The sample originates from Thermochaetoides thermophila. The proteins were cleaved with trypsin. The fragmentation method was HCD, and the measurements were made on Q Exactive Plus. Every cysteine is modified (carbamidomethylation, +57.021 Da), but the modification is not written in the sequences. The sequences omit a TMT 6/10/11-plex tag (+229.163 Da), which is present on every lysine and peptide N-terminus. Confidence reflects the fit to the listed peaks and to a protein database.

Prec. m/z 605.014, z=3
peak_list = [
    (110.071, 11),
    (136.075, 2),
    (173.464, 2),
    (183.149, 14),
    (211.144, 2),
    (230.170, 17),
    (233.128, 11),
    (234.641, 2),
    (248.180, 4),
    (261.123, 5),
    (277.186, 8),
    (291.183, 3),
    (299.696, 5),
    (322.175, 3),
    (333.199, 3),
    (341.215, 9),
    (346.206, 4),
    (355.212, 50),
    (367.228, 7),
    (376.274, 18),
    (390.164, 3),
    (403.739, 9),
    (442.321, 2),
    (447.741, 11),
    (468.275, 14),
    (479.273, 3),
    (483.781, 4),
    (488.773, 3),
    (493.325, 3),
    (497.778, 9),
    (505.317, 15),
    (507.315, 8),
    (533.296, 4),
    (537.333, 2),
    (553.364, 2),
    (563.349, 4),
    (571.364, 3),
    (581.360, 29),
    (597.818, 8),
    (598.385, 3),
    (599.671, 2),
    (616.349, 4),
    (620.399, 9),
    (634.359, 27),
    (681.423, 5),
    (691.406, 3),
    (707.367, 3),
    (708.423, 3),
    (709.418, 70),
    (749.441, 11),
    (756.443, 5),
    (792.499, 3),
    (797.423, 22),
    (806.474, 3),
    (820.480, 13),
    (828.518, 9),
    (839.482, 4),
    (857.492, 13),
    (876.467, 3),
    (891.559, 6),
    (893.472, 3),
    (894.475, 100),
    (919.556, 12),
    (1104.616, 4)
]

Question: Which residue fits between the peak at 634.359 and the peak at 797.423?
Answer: The match is tyrosine (Y): gap 163.064, residue mass 163.063.

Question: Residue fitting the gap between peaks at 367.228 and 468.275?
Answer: The gap comes to 101.047. The residue that fits is threonine (T), residue mass 101.048.

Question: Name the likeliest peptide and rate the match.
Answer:
1. HTLQPLPYEEK (99%)

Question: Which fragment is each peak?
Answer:
* 376.274 = y1
* 505.317 = y2
* 634.359 = y3
* 797.423 = y4
* 894.475 = y5
* 447.741 = y5++
* 1104.616 = y7
* 367.228 = b1
* 468.275 = b2
* 234.641 = b2++
* 581.360 = b3
* 291.183 = b3++
* 709.418 = b4
* 355.212 = b4++
* 806.474 = b5
* 403.739 = b5++
* 919.556 = b6
* 616.349 = y3-H2O
* 876.467 = y5-H2O
* 563.349 = b3-H2O
* 691.406 = b4-H2O
* 346.206 = b4-H2O++
* 553.364 = a3
* 681.423 = a4
* 891.559 = a6
* 183.149 = int. PL-CO
* 211.144 = int. PL
* 233.128 = int. PY-CO
* 261.123 = int. PY
* 390.164 = int. PYE
* 110.071 = immonium H
* 136.075 = immonium Y
* 230.170 = cleaved tag

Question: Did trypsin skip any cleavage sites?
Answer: Zero.

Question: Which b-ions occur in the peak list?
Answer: b1, b2, b3, b4, b5 and b6.